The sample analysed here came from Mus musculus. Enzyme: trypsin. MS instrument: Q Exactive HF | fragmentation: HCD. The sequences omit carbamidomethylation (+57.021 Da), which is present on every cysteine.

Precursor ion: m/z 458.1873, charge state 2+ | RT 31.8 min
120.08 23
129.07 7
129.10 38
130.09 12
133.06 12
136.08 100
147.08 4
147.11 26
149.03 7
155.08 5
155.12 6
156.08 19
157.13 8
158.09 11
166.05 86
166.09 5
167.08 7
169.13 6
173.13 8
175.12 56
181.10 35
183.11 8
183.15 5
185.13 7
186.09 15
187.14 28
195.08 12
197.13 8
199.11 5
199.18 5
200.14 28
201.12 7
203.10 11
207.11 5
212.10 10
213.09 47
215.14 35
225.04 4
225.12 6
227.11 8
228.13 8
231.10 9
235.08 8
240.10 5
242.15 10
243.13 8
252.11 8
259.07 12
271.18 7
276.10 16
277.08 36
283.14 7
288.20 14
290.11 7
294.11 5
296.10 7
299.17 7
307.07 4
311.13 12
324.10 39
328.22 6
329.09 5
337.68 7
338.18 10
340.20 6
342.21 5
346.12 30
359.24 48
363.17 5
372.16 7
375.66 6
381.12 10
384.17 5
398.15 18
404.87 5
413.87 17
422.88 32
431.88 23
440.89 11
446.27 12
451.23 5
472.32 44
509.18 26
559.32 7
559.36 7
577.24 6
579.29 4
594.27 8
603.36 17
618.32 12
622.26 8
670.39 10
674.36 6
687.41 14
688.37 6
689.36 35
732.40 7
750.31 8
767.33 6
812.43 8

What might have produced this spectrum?
YCGQLQM[+15.9949]
P(correct): 0.98

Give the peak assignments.
- y1, 166.05
- y2, 294.11
- b2, 324.10
- b3, 381.12
- b4, 509.18
- b5, 622.26
- y2-H2O, 276.10
- y2-NH3, 277.08
- a2, 296.10
- a5, 594.27
- internal GQL, 299.17
- internal CGQ, 346.12
- immonium Y, 136.08

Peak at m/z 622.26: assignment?
The peak at m/z 622.26 is the ion b5, which here means the first 5 residues (YCGQL), charge 1+.

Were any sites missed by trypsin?
Missed sites: 0.